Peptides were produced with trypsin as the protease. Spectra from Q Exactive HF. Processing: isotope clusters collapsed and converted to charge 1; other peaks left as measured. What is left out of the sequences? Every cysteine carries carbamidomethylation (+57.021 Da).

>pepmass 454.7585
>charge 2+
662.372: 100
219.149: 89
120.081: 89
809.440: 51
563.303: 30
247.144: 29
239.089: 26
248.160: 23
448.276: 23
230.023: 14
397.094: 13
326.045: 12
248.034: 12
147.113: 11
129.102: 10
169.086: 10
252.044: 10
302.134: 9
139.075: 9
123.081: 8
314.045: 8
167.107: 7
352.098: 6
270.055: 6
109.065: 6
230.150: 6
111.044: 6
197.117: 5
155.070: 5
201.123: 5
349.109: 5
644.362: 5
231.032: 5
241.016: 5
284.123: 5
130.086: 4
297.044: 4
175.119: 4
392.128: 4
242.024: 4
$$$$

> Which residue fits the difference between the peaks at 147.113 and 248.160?
Delta = 101.047; match: threonine (T) (residue mass 101.048).

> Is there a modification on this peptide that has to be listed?
No, none.

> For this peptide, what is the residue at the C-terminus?
Residue: lysine (K).

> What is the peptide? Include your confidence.
VFVDSLTK [99%]

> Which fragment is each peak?
- 120.081: F immonium
- 129.102: y1-H2O
- 130.086: y1-NH3
- 147.113: y1
- 201.123: SL internal
- 219.149: a2
- 230.150: y2-H2O
- 247.144: b2
- 248.160: y2
- 284.123: VDS-H2O internal
- 302.134: VDS internal
- 448.276: y4
- 563.303: y5
- 644.362: y6-H2O
- 662.372: y6
- 809.440: y7

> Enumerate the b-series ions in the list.
b2.

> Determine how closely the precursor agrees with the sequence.
The error is +1.1 ppm relative to the theoretical m/z of 454.7580.

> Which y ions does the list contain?
y1, y2, y4, y5, y6 and y7.

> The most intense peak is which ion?
Assignment for m/z 662.372: y6, i.e. the last 6 residues (VDSLTK), charge 1+.